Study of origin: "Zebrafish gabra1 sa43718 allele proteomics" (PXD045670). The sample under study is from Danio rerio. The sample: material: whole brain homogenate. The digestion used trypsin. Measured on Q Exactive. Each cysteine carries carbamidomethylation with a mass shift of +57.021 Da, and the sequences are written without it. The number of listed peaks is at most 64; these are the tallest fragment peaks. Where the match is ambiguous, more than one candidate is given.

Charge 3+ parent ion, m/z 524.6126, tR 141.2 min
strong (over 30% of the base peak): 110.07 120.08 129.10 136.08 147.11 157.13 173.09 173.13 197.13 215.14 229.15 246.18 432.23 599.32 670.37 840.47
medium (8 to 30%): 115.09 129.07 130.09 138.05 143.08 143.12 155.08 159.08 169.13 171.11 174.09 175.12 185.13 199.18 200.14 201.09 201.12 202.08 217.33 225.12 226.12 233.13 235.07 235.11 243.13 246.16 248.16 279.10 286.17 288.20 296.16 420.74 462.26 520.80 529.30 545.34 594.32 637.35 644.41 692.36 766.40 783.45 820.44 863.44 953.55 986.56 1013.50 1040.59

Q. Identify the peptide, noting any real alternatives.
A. EIAAM(+15.99)SLGLAHSLSR
Estimated probability: 0.99

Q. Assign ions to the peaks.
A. 110.07 -> imm(H) | 175.12 -> y1 | 215.14 -> a2 | 225.12 -> b2-H2O | 243.13 -> b2 | 286.17 -> a3 | 296.16 -> b3-H2O | 420.74 -> y8^2 | 462.26 -> y4 | 520.80 -> y10^2 | 594.32 -> y11^2 | 599.32 -> y5 | 670.37 -> y6 | 783.45 -> y7 | 840.47 -> y8 | 953.55 -> y9 | 1040.59 -> y10

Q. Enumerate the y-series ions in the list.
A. y1, y4, y5, y6, y7, y8, y9, y10 and y11.

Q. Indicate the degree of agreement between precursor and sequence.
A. Theoretical m/z = 524.6119, thus error = +1.4 ppm.

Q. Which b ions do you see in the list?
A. b2.